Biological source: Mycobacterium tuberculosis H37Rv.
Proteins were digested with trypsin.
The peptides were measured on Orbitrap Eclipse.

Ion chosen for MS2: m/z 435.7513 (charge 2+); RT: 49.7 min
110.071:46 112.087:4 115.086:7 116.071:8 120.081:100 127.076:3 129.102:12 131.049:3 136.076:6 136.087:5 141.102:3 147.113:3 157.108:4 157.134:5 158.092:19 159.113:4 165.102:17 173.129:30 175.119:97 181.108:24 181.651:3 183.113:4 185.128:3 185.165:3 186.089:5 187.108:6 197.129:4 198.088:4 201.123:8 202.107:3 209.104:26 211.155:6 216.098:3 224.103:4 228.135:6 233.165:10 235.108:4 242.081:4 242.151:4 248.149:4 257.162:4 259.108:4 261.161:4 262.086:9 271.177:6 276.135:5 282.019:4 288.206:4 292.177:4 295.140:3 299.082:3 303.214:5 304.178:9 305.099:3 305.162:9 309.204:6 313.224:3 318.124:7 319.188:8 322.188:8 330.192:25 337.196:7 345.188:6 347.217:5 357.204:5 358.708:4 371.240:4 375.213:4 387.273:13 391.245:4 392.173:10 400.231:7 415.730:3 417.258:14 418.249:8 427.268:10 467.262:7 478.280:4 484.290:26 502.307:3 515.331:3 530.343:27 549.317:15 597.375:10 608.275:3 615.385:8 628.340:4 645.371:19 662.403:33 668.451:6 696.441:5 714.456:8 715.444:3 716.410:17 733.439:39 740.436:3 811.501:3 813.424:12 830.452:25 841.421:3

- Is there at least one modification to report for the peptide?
  Nope.

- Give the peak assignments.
    175.119 y1 +R
  478.280 y4 +GVF
  662.403 y6 +LA
  733.439 y7 +A
  209.104 b2 +HA
  322.188 b3 +L
  549.317 b6 +AGV
  157.108 y1-H2O
  158.092 y1-NH3
  305.162 y2-NH3
  645.371 y6-NH3
  716.410 y7-NH3
  358.708 y7-NH3++
  304.178 b3-H2O
  375.213 b4-H2O
  181.108 a2
  157.134 int(AL-CO)
  185.128 int(AL)
  228.135 int(AGV)
  242.151 int(LAG)
  110.071 immonium H
  112.087 immonium R-NH3
  120.081 immonium F

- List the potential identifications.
  HALAGVFR
Conf.: 0.99

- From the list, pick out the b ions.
  b2, b3 and b6.